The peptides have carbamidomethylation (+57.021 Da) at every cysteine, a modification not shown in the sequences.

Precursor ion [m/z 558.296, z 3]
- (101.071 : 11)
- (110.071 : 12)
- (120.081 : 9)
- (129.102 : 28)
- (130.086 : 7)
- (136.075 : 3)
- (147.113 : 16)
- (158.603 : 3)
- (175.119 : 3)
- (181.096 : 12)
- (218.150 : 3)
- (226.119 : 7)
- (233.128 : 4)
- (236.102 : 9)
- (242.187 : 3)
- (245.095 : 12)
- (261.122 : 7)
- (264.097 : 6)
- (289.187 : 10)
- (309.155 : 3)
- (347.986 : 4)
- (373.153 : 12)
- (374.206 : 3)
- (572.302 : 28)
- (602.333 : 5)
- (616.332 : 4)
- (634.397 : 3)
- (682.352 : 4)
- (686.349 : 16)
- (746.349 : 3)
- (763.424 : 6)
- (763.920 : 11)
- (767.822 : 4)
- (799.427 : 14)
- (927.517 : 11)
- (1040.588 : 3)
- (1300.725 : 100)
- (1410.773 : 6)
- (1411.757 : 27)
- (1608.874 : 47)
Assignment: M(ox)PQPYIKLNPADAAK - secure
Mods: oxidation on M1 | Elemental formula: C75H121N19O22S | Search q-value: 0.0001 | Protein: NADH-quinone oxidoreductase subunit G (nuoG, Q8XCX2) | Residues: 835-849 | Stretches of unproven order: Y5-I6, P10-D12
Labelled peaks: immonium Q 101.071; y1-H2O 129.102; y1-NH3 130.086; immonium Y 136.075; y1 147.113; b2-CH4SO 181.096; y2 218.150; int. PQ 226.119; int. PY-CO 233.128; int. IK 242.187; b2 245.095; int. PY 261.122; y3 289.187; b3-CH4SO 309.155; b3 373.153; int. PYI 374.206; y6 572.302; y11++ 602.333; b6-CH4SO 682.352; y7 686.349; b6 746.349; y14++ 763.424; y14++ M+1 763.920; y8 799.427; y9 927.517; y12 1300.725; y13-H2O 1410.773; y13-NH3 1411.757

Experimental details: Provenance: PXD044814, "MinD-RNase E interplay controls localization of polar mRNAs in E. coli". Species: Escherichia coli. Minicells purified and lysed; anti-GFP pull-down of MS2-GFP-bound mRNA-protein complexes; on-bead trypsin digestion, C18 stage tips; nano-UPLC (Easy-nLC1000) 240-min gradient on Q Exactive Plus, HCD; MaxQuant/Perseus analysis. Conditions of this sample: strain: chi1488 (minicell-producing); material: minicells (cell poles); extract: anti-GFP pull-down of MS2-GFP-bound RNA, on-bead tryptic digest. Peptides were generated by digestion with trypsin. The peptides were measured on Q Exactive Plus. Fragment peaks have been charge-reduced to 1+ wherever their charge could be determined.